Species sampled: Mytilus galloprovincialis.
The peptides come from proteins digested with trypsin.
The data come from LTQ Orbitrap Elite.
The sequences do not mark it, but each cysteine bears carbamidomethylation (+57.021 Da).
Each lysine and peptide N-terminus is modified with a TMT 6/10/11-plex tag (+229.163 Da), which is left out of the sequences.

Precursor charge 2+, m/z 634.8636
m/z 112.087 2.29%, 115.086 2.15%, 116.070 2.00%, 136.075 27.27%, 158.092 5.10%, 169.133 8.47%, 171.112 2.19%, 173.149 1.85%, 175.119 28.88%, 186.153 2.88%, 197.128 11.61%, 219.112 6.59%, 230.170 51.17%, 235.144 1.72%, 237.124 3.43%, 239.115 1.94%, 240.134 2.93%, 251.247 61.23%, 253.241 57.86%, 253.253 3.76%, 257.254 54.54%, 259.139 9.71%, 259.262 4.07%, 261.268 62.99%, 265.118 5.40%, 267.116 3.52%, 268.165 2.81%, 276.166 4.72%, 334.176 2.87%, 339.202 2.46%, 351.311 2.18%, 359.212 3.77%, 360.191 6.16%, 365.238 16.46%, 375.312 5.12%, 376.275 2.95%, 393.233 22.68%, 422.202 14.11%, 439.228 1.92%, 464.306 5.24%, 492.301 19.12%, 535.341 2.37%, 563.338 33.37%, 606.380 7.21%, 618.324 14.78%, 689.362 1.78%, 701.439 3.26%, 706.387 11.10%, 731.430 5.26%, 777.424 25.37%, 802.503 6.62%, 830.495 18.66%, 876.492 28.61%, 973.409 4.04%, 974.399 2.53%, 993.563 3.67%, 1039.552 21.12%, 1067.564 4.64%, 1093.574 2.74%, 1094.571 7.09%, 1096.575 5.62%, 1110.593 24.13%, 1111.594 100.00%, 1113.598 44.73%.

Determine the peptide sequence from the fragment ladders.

Precursor at m/z 634.8636 and 2+, hence neutral mass 1267.713 Da.

Reading from the C-terminal end, the y series starts at water plus a proton (19.018):
y1 175.119: +156.101 = R
y2 276.166: +101.047 = T
y3 439.228: +163.062 = Y
y? 706.387: +267.159 = residues not identified by this step
y? 777.424: +71.037 = A
y? 876.492: +99.068 = V
Mass difference, last y ion to MH+: 392.23 = Y with the terminal +229.16

b-ion series, N-terminus onward, starting at 1.007 (a proton):
b1 393.233: +392.226 = Y with the terminal +229.16
b2 492.301: +99.068 = V
b3 563.338: +71.037 = A
b5 731.430: +168.092 = possibly A + P
b6 830.495: +99.065 = V
b7 993.563: +163.068 = Y
From the final b ion to the whole peptide (MH+ minus water): 257.15 = possibly R + T

Sequence with mass gaps: YVA[gap 168.092]VYTR.

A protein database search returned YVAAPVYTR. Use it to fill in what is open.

- AP: calculated 168.090, observed 168.092
Calculated mass 1267.713 Da; observed 1267.713 Da.

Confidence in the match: 99%
Peak assignments: {"175.119": "y1+", "276.166": "y2+", "439.228": "y3+", "706.387": "y6+", "777.424": "y7+", "876.492": "y8+", "393.233": "b1+", "492.301": "b2+", "563.338": "b3+", "731.430": "b5+", "830.495": "b6+", "993.563": "b7+", "158.092": "y1-NH3+", "259.139": "y2-NH3+", "422.202": "y3-NH3+", "618.324": "y5-NH3+", "689.362": "y6-NH3+", "365.238": "a1+", "464.306": "a2+", "535.341": "a3+", "802.503": "a6+", "240.134": "internal AAP", "268.165": "internal APV", "339.202": "internal VAAP", "360.191": "internal PVY", "112.087": "immonium R-NH3", "136.075": "immonium Y", "230.170": "cleaved tag"}